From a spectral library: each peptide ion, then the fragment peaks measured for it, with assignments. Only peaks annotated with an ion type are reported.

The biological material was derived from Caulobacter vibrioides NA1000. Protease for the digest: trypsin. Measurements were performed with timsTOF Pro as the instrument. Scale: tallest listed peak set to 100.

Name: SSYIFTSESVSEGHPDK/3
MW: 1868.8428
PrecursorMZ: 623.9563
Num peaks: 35
249.1585 13 internal-YI-CO
261.1584 7 internal-IF
262.1399 4 y2
277.1530 6 internal-YI
304.1115 5 internal-SES
320.1241 46 b3-H2O
338.1349 21 b3
359.1927 39 y3
364.1843 4 internal-SYI
385.1768 5 y7 2+
411.1631 8 internal-SEGH
423.2226 12 a4
433.2057 4 b4-H2O
451.2170 15 b4
479.2294 4 y4-NH3
496.2507 10 y4
525.2695 4 internal-YIFT
553.2747 21 y5
598.2898 6 b5
636.7894 21 y12 2+
682.3173 19 y6
766.8618 20 y14 2+
769.3484 80 y7
868.4216 18 y8
955.4492 39 y9
1084.4900 27 y10
1153.5171 5 y11-H2O
1171.5254 80 y11
1254.5577 6 y12-H2O
1272.5717 54 y12
1401.6307 23 y13-H2O
1419.6421 100 y13
1514.7067 12 y14-H2O
1532.7194 40 y14
1695.7880 19 y15
Conf.: 99%

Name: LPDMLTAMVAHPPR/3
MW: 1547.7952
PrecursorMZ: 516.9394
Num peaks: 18
245.1315 11 y4-NH3 2+
344.1265 19 internal-PDM
360.1624 14 internal-DML
369.2224 92 y3
404.2232 14 y7 2+
439.7386 13 y8 2+
479.2426 49 y13 3+
506.2848 79 y4
546.8088 26 y10 2+
577.3231 100 y5
603.3156 13 y11-H2O 2+
612.3264 13 y11 2+
669.8416 23 y12 2+
676.3859 44 y6
790.4005 25 y7-NH3
807.4271 42 y7
878.4641 16 y8
979.5079 14 y9
Conf.: 99%

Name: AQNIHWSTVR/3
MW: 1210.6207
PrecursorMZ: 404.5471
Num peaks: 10
257.1617 9 y2-NH3
409.2181 9 b4-H2O
444.2478 16 y4-H2O
462.2656 47 y4
506.7673 16 y8 2+
519.2599 10 b9 2+
562.2859 16 y9-NH3 2+
631.3185 15 y5-NH3
648.3477 100 y5
785.4008 85 y6
Conf.: 99%